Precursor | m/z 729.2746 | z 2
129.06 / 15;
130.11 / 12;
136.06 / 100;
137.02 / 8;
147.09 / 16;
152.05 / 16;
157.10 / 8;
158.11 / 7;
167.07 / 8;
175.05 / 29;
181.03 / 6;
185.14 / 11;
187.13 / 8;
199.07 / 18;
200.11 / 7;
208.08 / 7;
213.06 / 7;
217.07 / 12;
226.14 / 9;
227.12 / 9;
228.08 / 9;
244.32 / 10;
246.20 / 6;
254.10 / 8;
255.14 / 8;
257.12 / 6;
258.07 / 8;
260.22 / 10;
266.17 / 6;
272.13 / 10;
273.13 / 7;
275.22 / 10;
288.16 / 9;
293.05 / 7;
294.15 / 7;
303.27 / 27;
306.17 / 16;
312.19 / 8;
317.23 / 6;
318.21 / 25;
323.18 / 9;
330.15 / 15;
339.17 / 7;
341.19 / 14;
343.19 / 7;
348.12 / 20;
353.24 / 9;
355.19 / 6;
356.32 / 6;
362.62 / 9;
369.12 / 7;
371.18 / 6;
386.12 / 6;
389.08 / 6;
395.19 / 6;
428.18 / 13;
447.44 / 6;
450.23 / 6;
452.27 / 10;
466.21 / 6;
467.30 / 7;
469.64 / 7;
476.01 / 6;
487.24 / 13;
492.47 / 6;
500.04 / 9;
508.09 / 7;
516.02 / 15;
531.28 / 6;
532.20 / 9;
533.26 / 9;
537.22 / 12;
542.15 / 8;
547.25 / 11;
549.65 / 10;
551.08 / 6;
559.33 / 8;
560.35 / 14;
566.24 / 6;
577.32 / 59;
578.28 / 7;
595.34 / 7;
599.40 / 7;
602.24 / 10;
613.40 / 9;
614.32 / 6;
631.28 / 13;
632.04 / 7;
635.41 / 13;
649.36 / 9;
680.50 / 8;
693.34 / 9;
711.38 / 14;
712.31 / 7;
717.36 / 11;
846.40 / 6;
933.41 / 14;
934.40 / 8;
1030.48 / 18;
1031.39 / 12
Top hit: ESLPSEDDS(ph)DQR
Estimated probability: 98%
Not ruled out: none in contention
Mods: phosphorylation on S9
Chemical formula: C53H85N16O30P
Monoisotopic mass: 1456.5355 Da
Precursor mass error: -0.6 ppm
Explained intensity: 18%
Cleavages seen: 4 of 11
Taxon: Mus musculus
Neutral mass: 1456.535 Da
Stretches of unproven order: E1-S2, P4-D10
Labelled peaks: 175.05 is y1, 303.27 is y2, 217.07 is b2, 330.15 is b3, 157.10 is y1-H2O, 487.24 is y4-H3PO4, 602.24 is y5-H3PO4, 717.36 is y6-H3PO4, 846.40 is y7-H3PO4, 933.41 is y8-H3PO4, 1030.48 is y9-H3PO4, 199.07 is b2-H2O, 312.19 is b3-H2O, 934.40 is y8-H3PO4+i

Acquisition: Sample origin: Mus musculus. Instrument: Orbitrap Fusion Lumos. Fragment masses are of low resolution, good to about 0.5 m/z.